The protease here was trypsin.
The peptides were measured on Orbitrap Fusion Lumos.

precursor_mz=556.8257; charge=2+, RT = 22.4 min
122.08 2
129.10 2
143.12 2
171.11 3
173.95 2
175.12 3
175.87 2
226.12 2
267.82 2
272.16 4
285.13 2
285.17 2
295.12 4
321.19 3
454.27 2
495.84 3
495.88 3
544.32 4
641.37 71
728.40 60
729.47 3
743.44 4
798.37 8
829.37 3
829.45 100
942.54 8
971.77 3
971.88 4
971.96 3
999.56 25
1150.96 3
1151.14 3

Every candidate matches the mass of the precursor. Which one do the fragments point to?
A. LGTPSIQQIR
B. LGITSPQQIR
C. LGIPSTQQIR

B fits best. Matched ions (b and y): 6 for A, 9 for B and 6 for C.

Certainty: 99%
Ion assignments: a2 = 143.12 | b2 = 171.11 | y1 = 175.12 | internal PQ = 226.12 | internal GIT = 272.16 | y5++ = 321.19 | b5-H2O = 454.27 | y4 = 544.32 | y5 = 641.37 | y6 = 728.40 | y7 = 829.45 | y8 = 942.54 | y9 = 999.56